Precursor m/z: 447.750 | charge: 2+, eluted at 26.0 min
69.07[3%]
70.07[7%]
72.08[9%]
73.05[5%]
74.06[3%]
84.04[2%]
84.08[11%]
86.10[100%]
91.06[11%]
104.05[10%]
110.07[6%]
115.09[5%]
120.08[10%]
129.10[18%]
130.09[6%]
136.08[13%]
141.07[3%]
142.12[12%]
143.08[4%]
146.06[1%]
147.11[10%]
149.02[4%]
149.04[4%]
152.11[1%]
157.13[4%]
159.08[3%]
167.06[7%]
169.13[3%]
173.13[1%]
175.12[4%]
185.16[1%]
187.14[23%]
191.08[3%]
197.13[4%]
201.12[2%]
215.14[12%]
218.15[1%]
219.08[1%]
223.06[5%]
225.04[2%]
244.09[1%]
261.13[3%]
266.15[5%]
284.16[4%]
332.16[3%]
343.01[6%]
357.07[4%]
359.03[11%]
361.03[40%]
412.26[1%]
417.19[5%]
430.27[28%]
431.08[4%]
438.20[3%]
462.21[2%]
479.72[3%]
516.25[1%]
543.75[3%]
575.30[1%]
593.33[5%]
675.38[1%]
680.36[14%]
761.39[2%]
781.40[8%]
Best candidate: ITSYPSVK
Certainty: 99%
Formula: C41H67N9O13 | Theoretical neutral mass: 893.4858 Da | Backbone bonds with an ion: 5 of 7 | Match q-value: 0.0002 | From protein: DJ-1/PfpI domain-containing protein (A0A7M7QSU8) | Species: Nasonia vitripennis | Observed mass: 893.485 Da
Labelled peaks:
ion	m/z
y1+	147.11
y4+	430.27
y5+	593.33
y6+	680.36
y7+	781.40
b2+	215.14
y1-H2O+	129.10
y1-NH3+	130.09
y4-H2O+	412.26
b2-H2O+	197.13
b3-H2O+	284.16
a2+	187.14
Imm-P	70.07
Imm-V	72.08
Imm-T	74.06
Imm-K-NH3	84.08
Imm-L/I	86.10
Imm-Y	136.08

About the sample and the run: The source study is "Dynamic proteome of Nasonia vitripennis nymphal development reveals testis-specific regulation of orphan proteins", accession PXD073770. Derived from Nasonia vitripennis. The digesting enzyme was trypsin. Measured on Q Exactive HF.